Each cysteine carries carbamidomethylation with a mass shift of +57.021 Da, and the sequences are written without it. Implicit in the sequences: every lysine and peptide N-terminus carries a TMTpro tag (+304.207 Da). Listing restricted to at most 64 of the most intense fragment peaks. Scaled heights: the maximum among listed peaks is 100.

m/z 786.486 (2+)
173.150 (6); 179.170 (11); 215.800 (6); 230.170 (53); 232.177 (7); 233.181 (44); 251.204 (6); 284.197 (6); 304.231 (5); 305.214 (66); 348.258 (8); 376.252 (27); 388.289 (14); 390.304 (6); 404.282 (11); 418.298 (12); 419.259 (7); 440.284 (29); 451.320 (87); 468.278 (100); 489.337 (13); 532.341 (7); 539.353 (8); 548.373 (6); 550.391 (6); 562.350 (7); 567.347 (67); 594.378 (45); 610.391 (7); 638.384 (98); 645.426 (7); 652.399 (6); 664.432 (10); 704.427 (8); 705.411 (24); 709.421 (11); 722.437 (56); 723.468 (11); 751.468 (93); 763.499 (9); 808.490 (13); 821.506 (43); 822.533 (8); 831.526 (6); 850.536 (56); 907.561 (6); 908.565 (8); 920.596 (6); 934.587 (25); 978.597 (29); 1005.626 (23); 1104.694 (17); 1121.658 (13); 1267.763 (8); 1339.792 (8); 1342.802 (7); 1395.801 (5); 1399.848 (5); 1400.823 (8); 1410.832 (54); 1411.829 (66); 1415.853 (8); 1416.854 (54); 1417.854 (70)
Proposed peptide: YVALVQE[Methyl]K [favoured]; YVAIVQE[Methyl]K [outside chance]
The sequence fits with Ile and with Leu.
Precursor neutral mass: 1570.957 Da
Peak labels (best match):
| m/z | ion |
|---|---|
| 451.320 | y1 |
| 594.378 | y2 |
| 722.437 | y3 |
| 821.506 | y4 |
| 934.587 | y5 |
| 1005.626 | y6 |
| 1104.694 | y7 |
| 468.278 | b1 |
| 567.347 | b2 |
| 638.384 | b3 |
| 751.468 | b4 |
| 850.536 | b5 |
| 978.597 | b6 |
| 1121.658 | b7 |
| 704.427 | y3-H2O |
| 705.411 | y3-NH3 |
| 440.284 | a1 |
| 539.353 | a2 |
| 610.391 | a3 |
| 723.468 | a4 |
| 284.197 | int VAL |
| 305.214 | whole tag |

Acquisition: The sample material stems from Homo sapiens. Sample conditions: material: cells; health: childhood B cell precursor acute lymphoblastic leukemia; extract: soluble protein after heat treatment; fraction: 56. The digesting enzyme was trypsin. Recorded with HCD fragmentation (instrument: Q Exactive HF).